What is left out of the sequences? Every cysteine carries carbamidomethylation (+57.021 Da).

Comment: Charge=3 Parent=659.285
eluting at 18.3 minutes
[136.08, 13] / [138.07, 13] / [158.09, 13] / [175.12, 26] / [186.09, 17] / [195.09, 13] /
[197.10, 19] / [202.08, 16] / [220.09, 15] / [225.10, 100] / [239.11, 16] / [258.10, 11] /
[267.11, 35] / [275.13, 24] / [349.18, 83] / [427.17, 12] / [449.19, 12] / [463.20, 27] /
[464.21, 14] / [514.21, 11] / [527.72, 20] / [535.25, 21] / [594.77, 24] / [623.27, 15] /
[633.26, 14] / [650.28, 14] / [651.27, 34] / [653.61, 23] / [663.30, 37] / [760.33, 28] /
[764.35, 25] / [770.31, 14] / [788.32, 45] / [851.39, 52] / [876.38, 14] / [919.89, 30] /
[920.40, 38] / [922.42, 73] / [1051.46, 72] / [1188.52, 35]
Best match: HSW[+15.9949]SHHHEASTQADSSR (85%); or something unlisted (15%)
PTMs: oxidation on W3; Calculated mass: 1974.8317 Da; Matched intensity: 89%; Cleavages seen: 15 of 16; Taxon: Homo sapiens; Observed mass: 1974.833 Da
Annotation: b2 = 225.10 | y3 = 349.18 | y9 = 922.42 | y10 = 1051.46 | y8 = 851.39 | b6 = 788.32 | y16++ isotope = 920.40 | y6 = 663.30 | y11 = 1188.52 | internal HE = 267.11 | b5 = 651.27 | y16++ = 919.89 | a6 = 760.33 | b7++ = 463.20 | y1 = 175.12 | y7 = 764.35 | y11++ = 594.77 | internal HH = 275.13 | parent-NH3+++ = 653.61 | y5 = 535.25 | b8++ = 527.72 | a2 = 197.10 | internal HE-CO = 239.11 | a5 = 623.27 | b5-H2O = 633.26 | b6-H2O = 770.31 | y15++ = 876.38 | y4 = 464.21 | y1-NH3 = 158.09 | b3 = 427.17 | b4 = 514.21

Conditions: Organism: Homo sapiens. Conditions of this sample: material: reconstructed human epidermis; treatment: phthalic anhydride (13C). Protease for the digest: trypsin. Note that the instrument was Q Exactive HF.